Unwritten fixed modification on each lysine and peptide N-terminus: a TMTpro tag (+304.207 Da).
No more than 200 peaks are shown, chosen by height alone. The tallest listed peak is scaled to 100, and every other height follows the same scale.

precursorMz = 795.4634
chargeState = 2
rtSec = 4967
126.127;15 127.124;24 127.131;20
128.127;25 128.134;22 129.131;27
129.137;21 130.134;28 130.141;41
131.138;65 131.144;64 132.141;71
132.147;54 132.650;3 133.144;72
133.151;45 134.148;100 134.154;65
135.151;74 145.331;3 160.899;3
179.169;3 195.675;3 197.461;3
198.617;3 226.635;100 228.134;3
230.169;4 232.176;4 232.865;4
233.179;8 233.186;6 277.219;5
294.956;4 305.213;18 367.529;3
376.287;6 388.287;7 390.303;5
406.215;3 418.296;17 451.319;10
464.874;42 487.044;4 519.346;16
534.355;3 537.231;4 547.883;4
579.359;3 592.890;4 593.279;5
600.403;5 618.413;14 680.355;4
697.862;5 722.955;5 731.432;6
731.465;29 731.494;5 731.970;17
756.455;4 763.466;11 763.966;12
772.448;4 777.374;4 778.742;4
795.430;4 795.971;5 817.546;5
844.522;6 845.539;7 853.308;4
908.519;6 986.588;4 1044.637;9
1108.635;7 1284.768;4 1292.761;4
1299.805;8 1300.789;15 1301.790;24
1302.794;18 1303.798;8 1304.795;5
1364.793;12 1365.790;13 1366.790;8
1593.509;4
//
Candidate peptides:
#1 LTVLNM(ox)M(ox)K - high
Error: -3.5 ppm
Protein match: Titin (Ttn, A2ASS6)
Precursor neutral mass: 1588.912 Da
Stretches of unproven order: none
Ion assignments: 126.127 is tag reporter | 127.124 is tag reporter | 127.131 is tag reporter | 128.127 is tag reporter | 128.134 is tag reporter | 129.131 is tag reporter | 129.137 is tag reporter | 130.134 is tag reporter | 130.141 is tag reporter | 131.138 is tag reporter | 131.144 is tag reporter | 132.141 is tag reporter | 132.147 is tag reporter | 133.144 is tag reporter | 133.151 is tag reporter | 134.148 is tag reporter | 134.154 is tag reporter | 135.151 is tag reporter | 305.213 is cleaved tag | 390.303 is a1 | 418.296 is b1 | 451.319 is y1 | 519.346 is b2 | 534.355 is y2-CH4SO | 600.403 is b3-H2O | 618.413 is b3 | 731.494 is b4 | 763.466 is precursor-CH4SO(2+) | 763.966 is precursor-CH4SO(2+) isotope | 795.430 is y4-CH4SO | 817.546 is a5 | 845.539 is b5 | 908.519 is y5-CH4SO | 1108.635 is y7-CH4SO

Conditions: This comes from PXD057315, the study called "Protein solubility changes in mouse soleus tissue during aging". This sample is of Mus musculus origin. Experimental condition: run type: fraction series; material: soleus muscle; fraction: 30. Proteins were proteolysed with trypsin. These are HCD spectra acquired on Orbitrap Exploris 480.